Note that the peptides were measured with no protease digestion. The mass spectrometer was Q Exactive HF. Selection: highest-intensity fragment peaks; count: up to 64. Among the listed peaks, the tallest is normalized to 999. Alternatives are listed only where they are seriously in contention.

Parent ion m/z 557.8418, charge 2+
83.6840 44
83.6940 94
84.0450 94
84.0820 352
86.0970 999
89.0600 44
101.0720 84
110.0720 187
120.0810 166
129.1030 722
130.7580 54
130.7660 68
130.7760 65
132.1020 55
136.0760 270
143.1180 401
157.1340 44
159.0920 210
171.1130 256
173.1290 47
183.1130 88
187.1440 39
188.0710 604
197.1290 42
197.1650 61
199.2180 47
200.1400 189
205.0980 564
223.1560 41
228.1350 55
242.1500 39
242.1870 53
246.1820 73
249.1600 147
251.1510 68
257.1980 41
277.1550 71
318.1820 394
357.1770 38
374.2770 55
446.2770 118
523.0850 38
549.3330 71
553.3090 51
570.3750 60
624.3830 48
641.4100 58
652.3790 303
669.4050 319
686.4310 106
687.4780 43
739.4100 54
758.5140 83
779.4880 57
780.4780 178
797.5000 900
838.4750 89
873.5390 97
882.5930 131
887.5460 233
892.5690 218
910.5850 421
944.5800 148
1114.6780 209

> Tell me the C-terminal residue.
The residue is tryptophan (W).

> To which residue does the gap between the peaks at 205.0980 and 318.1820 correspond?
Subtraction gives 113.0840, which matches the residue mass of leucine or isoleucine (L/I) (113.0841).

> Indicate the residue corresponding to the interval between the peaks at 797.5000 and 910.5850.
The match is leucine or isoleucine (L/I): gap 113.0850, residue mass 113.0841.

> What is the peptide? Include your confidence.
1. QVSRVVKLW: 0.98

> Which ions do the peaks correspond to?
immonium L/I: 86.0970
b7: 797.5000
y1: 205.0980
b8: 910.5850
y2: 318.1820
immonium K-NH3: 84.0820
b6: 669.4050
b6-NH3: 652.3790
y7: 887.5460
b8-H2O: 892.5690
immonium W: 159.0920
prec: 1114.6780
a2: 200.1400
b7-NH3: 780.4780
a8: 882.5930
y3: 446.2770
immonium Q-NH3: 84.0450
a1: 101.0720
prec-NH3 2+: 549.3330
a6: 641.4100
b7-H2O: 779.4880
b2: 228.1350
internal KL: 242.1870
b5-NH3: 553.3090

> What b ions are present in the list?
b2, b6, b7 and b8.

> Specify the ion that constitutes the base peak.
m/z: 86.0970 | Ion: immonium L/I | Description: the immonium ion of leucine or isoleucine